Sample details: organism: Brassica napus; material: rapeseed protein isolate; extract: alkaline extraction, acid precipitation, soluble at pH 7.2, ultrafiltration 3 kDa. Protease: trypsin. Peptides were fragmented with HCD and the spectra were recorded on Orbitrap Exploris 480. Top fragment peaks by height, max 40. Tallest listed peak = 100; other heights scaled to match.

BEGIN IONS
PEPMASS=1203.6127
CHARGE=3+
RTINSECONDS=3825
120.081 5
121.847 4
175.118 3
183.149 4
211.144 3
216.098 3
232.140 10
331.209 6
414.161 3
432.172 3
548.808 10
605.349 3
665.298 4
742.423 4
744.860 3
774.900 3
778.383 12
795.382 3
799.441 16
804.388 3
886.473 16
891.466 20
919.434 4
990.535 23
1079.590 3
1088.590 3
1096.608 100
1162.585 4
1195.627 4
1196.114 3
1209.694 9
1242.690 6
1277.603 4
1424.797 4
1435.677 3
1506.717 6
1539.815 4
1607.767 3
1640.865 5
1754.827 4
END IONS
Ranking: {"HAGDLGNIIVGDDGTATFTITDSQIPLSGPNSIVGR": 0.99}
Modifications: none; Elemental formula: C155H250N44O55; Intensity explained: 92%; Cleavages seen: 21 of 35; Measured neutral mass: 3607.816 Da
Annotated peaks: F immonium = 120.08, y1 = 175.12, internal-IP-CO = 183.15, internal-IP = 211.14, internal-SQ = 216.10, y2 = 232.14, y3 = 331.21, internal-TDSQ = 432.17, y11++ = 548.81, y12++ = 605.35, b7 = 665.30, y7 = 742.42, b16-H2O++ = 744.86, b8 = 778.38, b17-H2O++ = 795.38, y8 = 799.44, b17++ = 804.39, y9 = 886.47, b9 = 891.47, b19-H2O++ = 919.43, b10 = 990.54, y11-NH3 = 1079.59, y11 = 1096.61, b12 = 1162.59, y12 = 1209.69, b13 = 1277.60, y14 = 1424.80, b15 = 1435.68, b16 = 1506.72, y15 = 1539.82, b17 = 1607.77, y16 = 1640.87, b18 = 1754.83